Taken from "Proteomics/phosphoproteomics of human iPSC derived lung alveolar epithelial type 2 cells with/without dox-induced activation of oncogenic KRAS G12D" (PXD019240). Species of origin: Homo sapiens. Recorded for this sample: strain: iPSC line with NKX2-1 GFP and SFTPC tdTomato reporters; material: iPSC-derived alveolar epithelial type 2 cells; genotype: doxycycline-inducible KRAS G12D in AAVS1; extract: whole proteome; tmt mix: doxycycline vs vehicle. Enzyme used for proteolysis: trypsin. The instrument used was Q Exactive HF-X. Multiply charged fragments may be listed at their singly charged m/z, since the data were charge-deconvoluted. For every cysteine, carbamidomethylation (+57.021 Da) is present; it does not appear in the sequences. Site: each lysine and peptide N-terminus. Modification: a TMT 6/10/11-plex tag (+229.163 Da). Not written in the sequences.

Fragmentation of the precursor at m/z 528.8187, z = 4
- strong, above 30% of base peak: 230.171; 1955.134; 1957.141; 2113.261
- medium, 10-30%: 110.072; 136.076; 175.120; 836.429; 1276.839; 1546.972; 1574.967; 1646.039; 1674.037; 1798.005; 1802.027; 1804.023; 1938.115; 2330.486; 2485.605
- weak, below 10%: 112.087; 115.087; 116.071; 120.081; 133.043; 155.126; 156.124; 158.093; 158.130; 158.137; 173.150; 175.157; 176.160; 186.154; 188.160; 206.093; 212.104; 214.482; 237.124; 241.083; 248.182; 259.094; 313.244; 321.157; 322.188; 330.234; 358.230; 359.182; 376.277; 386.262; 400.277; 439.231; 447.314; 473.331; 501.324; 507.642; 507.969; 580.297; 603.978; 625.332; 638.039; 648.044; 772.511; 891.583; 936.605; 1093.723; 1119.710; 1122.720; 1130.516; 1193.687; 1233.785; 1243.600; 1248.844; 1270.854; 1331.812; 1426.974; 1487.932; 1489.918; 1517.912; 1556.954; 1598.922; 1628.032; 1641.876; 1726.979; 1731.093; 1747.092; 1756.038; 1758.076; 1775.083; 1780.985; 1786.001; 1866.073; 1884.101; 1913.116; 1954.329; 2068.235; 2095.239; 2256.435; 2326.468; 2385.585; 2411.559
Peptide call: QGKFKPNSVTYR, very strong, 99%
Modified residues: only the fixed ones
Molecular formula: C88[13C]12H161N22[15N]3O24
Explained intensity: 28%
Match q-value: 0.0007
Protein match: ATP-dependent RNA helicase DHX30 (DHX30, Q7L2E3)
Location: 1038-1049
Precursor neutral mass: 2111.246 Da
Residues whose order the peaks leave open: G2-K3, P6-N7
Annotation: 230.171 cleaved tag | 175.120 y1 | 836.429 y7 | 1574.967 b8 | 1646.039 a9 | 136.076 imm(Y) | 1546.972 a8 | 1674.037 b9 | 1276.839 b5 | 1775.083 b10 | 1487.932 b7 | 1248.844 a5 | 158.093 y1-NH3 | 358.230 b1 | 112.087 imm(R-NH3) | 321.157 y2-NH3 | 330.234 a1 | 772.511 b3 | 439.231 y3 | 120.081 imm(F) | 625.332 y5 | 1193.687 y8 | 1747.092 a10 | 1556.954 b8-H2O